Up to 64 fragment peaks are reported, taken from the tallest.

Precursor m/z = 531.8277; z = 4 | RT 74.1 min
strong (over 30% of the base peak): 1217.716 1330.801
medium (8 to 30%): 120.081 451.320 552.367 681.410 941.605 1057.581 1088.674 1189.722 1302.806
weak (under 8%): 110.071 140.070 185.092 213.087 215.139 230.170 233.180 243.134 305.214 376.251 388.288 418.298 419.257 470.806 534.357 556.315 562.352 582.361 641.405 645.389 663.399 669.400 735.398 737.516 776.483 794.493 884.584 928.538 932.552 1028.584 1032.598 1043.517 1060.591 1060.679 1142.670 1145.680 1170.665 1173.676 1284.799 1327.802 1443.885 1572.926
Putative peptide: [+304.2071]-K[+304.2071]FGFEIIETK[+304.2071]
Confidence: 99%
Modifications: a TMTpro tag on the N-terminus, a TMTpro tag on K1 and a TMTpro tag on K10; Monoisotopic mass: 2123.2812 Da; Cleavages seen: 9 of 9; Source protein: N-alpha-acetyltransferase 50 (Naa50, A0A8I5ZQ10); Organism: Rattus norvegicus; Residues whose order the peaks leave open: none
Peak assignments:
immonium F: 120.081
internal EI-CO: 215.139
internal EI: 243.134
cleaved tag: 305.214
y1: 451.320
y2-H2O: 534.357
y2: 552.367
y3-H2O: 663.399
y3: 681.410
b1: 737.516
y4-H2O: 776.483
y4: 794.493
b2: 884.584
b3: 941.605
a4: 1060.679
b4: 1088.674
a5: 1189.722
b5: 1217.716
a6: 1302.806
b6: 1330.801
b7: 1443.885
b8: 1572.926

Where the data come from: The biological material was derived from Rattus norvegicus. Sample conditions: material: hippocampus; time: aged (70 weeks old at start); tmt mix: ethanol gavage and water gavage rats; fraction: 16. The protease here was trypsin. Mass spectrometer: Q Exactive HF.